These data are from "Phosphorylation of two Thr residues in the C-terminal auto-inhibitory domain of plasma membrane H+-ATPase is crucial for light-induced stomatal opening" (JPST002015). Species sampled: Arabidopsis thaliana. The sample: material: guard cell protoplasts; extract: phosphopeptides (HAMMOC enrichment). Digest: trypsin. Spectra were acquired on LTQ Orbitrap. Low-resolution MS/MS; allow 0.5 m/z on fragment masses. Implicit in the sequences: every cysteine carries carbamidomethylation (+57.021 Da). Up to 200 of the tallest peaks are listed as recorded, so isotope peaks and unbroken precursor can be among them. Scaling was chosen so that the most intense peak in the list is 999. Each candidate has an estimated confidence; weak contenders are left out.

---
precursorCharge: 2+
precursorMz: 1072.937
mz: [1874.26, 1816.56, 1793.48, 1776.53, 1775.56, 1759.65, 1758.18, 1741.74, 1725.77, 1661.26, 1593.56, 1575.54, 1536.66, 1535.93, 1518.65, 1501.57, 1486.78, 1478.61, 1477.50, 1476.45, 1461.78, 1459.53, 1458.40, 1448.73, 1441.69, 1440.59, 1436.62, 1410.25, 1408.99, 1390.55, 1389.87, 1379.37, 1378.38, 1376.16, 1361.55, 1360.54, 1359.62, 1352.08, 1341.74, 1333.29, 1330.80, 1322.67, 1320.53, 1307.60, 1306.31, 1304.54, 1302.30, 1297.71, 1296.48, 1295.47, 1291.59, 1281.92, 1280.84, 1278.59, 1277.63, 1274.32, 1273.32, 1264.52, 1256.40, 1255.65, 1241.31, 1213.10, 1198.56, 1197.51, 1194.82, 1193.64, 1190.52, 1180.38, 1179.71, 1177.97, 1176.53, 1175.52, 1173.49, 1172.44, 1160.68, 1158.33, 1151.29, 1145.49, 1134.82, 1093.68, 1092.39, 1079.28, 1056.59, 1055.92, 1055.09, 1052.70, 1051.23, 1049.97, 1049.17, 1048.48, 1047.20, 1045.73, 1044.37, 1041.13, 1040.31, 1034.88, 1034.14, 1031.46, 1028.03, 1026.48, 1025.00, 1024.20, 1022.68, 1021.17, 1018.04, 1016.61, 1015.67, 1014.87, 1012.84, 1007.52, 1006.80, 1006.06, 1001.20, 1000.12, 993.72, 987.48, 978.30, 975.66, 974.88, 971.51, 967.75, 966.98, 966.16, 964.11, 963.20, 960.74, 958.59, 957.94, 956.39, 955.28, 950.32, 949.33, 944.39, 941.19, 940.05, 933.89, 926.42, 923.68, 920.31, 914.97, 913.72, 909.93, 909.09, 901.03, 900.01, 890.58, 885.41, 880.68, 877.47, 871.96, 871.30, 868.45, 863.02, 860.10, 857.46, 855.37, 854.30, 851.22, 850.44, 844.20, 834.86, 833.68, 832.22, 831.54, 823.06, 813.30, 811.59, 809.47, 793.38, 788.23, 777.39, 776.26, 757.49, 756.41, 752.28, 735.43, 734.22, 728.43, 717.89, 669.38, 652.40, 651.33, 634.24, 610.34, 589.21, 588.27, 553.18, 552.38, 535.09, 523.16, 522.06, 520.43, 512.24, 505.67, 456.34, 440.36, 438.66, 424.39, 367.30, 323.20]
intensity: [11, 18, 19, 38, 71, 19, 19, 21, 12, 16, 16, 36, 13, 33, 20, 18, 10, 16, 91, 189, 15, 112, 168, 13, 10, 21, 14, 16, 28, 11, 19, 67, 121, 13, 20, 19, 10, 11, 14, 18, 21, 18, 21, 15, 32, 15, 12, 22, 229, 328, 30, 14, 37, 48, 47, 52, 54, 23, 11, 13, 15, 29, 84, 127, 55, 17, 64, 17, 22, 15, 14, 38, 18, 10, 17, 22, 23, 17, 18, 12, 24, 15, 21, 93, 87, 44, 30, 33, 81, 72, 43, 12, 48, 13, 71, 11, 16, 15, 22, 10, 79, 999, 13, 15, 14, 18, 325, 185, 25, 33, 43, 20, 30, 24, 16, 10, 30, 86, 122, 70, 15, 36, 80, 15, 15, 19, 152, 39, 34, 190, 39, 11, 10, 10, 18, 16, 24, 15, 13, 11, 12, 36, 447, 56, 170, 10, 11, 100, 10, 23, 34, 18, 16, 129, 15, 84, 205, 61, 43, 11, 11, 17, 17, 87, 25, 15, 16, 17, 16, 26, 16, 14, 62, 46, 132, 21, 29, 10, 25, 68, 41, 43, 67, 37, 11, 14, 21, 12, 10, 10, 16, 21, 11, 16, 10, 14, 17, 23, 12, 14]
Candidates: {"NDVGPSVT[+79.9663]PENTPFGGGS[+79.9663]PR": 0.99}
Mods: phosphorylation on T8 and phosphorylation on S18; Formula: C84H131N25O37P2; Theoretical neutral mass: 2143.8613 Da; Intensity explained: 54%; Bond coverage: 9 of 19; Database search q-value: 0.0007; Residues whose order the peaks leave open: P5-V7, P9-N11, P13-F14, G15-R20
Identified fragments:
y6: 610.34
y8: 854.30
y9: 955.28
y12: 1295.47
y13: 1476.45
y16^2+: 880.68
y17^2+: 909.09
y18^2+: 958.59
y19^2+: 1015.67
b7: 669.38
b8: 850.44
b11: 1190.52
b12: 1291.59
y8-H3PO4: 756.41
y10-H3PO4: 971.51
y12-H3PO4: 1197.51
y13-H3PO4: 1378.38
y13-H2O: 1458.40
y16-H2O: 1741.74
y17-H3PO4^2+: 860.10
y17-H2O^2+: 900.01
b7-H2O: 651.33
b8-H3PO4: 752.28
b10-H3PO4: 978.30
b11-H3PO4: 1092.39
b12-H2O: 1273.32
b14-NH3: 1518.65
b18-H3PO4: 1775.56
y16-H3PO4^2+ or y15^2+: 831.54
precursor-H3PO4^2+: 1024.20
y8 isotope: 855.37
y9 isotope: 956.39
y12 isotope: 1296.48
y13-H3PO4 isotope: 1379.37
y13-H2O isotope: 1459.53
b18-H3PO4 isotope: 1776.53